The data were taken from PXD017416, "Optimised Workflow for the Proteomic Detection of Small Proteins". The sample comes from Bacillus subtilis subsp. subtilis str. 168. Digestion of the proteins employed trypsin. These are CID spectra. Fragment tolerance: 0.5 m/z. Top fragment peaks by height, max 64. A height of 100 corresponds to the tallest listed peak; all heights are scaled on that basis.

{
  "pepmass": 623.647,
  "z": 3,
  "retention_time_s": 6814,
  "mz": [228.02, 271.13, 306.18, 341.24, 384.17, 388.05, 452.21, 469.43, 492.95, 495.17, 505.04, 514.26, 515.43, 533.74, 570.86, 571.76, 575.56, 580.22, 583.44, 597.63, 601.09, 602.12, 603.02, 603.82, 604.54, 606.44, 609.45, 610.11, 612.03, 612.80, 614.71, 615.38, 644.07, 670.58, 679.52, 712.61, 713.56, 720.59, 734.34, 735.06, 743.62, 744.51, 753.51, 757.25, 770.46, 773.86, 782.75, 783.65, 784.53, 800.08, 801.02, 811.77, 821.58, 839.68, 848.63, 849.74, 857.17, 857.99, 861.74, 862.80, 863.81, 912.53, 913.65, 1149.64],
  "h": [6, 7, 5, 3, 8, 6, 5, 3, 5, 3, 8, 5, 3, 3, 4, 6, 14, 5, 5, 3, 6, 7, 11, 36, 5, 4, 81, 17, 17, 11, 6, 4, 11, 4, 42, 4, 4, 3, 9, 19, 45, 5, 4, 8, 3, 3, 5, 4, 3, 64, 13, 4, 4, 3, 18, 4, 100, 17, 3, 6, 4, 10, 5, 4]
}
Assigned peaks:
* 514.26 = y4
* 1149.64 = y9
* 575.56 = y9^2+
* 644.07 = y10^2+
* 679.52 = y11^2+
* 743.62 = y12^2+
* 800.08 = y13^2+
* 857.17 = y14^2+
* 271.13 = b2
* 384.17 = b3
* 583.44 = b5
* 757.25 = y6-17
Sequence: (carb)-LNLQAHPYDFIETHK - high, 85%
Mods: carbamylation on the N-terminus; Matched intensity: 42%; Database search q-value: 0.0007; Protein match: Protein IolH (iolH, P42418); Taxon: Bacillus subtilis; Observed mass: 1867.919 Da; Order not fixed by the main ion series: P7-I11, E12-K15